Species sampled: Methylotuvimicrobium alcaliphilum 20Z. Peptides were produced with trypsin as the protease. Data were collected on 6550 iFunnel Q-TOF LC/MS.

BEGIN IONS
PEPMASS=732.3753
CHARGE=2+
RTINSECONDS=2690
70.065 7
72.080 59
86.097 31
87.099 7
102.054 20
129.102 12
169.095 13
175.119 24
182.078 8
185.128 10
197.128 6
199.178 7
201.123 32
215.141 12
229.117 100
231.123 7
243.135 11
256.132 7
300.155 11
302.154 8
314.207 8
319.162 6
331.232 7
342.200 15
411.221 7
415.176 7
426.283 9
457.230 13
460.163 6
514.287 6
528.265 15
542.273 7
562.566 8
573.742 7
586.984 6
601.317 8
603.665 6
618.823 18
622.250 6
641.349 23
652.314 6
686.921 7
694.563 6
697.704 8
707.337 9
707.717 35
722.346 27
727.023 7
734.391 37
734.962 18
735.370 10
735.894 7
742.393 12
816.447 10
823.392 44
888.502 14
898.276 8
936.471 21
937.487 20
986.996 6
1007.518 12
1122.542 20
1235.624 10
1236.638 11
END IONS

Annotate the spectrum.
y(1) +R (175.12) | y(6) (722.35) | y(7) +T (823.39) | y(8) +L (936.47) | y(9) +A (1007.52) | y(10) +D (1122.54) | y(11) +L (1235.62) | b(2) +VE (229.12) | b(3) +L (342.20) | b(4) +D (457.23) | b(5) +A (528.27) | b(6) +L (641.35) | b(7) +T (742.39) | a(2) (201.12) | a(3) (314.21) | AL internal (185.13) | EL internal (243.14) | LDA internal (300.16) | Imm-V (72.08) | Imm-L/I (86.10) | Imm-E (102.05) | Imm-L/I iso1 (87.10) | y(11) iso1 (1236.64)

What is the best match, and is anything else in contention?
VELDALTADDFVR
Probability correct: 0.90
Not ruled out: nothing close

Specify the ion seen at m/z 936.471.
The ion y(8) accounts for m/z 936.471: the last 8 residues (LTADDFVR), charge 1+.

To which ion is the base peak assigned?
mz=229.117; ion=b(2); description=the first 2 residues (VE), charge 1+

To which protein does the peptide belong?
ATP-dependent protease ATPase subunit HslU (hslU, G4SVW7), residues 328 to 340.

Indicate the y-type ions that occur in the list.
y1, y6, y7, y8, y9, y10 and y11.